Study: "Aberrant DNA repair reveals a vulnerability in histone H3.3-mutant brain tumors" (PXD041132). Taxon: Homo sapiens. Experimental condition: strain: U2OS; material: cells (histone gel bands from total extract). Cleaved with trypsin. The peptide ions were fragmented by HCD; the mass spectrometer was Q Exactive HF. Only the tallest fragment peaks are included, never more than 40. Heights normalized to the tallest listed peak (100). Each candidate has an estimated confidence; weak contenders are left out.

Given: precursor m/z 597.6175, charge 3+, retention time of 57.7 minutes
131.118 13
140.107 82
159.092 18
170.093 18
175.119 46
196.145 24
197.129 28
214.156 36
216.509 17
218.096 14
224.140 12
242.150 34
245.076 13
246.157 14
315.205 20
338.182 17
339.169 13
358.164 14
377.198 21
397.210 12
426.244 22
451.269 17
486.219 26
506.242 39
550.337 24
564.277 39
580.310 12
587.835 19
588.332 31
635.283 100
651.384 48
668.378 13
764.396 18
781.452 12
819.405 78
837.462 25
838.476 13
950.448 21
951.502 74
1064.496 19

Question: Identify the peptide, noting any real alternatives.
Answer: LQDEIQNMK(prop)EEMAR
Confidence: 90%
Next best: n/a

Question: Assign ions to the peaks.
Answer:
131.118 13 ?
140.107 82 ?
159.092 18 ?
170.093 18 ?
175.119 46 y1
196.145 24 ?
197.129 28 ?
214.156 36 a2
216.509 17 ?
218.096 14 ?
224.140 12 b2-H2O
242.150 34 b2
245.076 13 int DE
246.157 14 y2
315.205 20 ?
338.182 17 ?
339.169 13 b3-H2O
358.164 14 int DEI
377.198 21 y3
397.210 12 ?
426.244 22 ?
451.269 17 ?
486.219 26 b4
506.242 39 y4
550.337 24 ?
564.277 39 ?
580.310 12 ?
587.835 19 ?
588.332 31 ?
635.283 100 y5
651.384 48 ?
668.378 13 ?
764.396 18 ?
781.452 12 ?
819.405 78 y6
837.462 25 ?
838.476 13 ?
950.448 21 y7
951.502 74 ?
1064.496 19 y8

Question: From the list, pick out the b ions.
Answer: b2 and b4.

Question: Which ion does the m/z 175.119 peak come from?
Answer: m/z 175.119 is identified as y1, representing the last residue (R), charge 1+.